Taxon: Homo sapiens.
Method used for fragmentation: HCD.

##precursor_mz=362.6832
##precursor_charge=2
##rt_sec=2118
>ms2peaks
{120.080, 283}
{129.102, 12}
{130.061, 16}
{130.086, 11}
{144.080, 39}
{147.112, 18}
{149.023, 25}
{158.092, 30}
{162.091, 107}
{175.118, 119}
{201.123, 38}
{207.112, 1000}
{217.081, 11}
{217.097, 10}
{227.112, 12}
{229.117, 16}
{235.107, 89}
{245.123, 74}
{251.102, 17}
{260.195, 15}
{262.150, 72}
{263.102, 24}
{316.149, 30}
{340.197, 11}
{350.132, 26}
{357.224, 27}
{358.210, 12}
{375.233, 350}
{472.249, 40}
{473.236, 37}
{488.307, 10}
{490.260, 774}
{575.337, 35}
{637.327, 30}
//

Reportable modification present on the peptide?
Negative.

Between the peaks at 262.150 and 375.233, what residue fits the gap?
The distance between the peaks is 113.083, which fits the residue mass of leucine or isoleucine (L/I), 113.084.

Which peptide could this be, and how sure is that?
- SFDLSR - 0.99

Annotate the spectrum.
| m/z | ion |
|---|---|
| 120.080 | imm(F) |
| 158.092 | y1-NH3 |
| 175.118 | y1 |
| 201.123 | int LS |
| 207.112 | a2 |
| 217.097 | b2-H2O |
| 229.117 | int DL |
| 235.107 | b2 |
| 245.123 | y2-NH3 |
| 262.150 | y2 |
| 263.102 | int FD |
| 316.149 | int DLS |
| 350.132 | b3 |
| 357.224 | y3-H2O |
| 358.210 | y3-NH3 |
| 375.233 | y3 |
| 472.249 | y4-H2O |
| 473.236 | y4-NH3 |
| 490.260 | y4 |
| 637.327 | y5 |

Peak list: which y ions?
y1, y2, y3, y4 and y5.

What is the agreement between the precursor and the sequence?
The computed m/z is 362.6849; the error is therefore -4.6 ppm.

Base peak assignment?
At m/z 207.112 the ion is a2, which denotes the first 2 residues (SF), charge 1+, minus CO.

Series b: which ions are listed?
b2 and b3.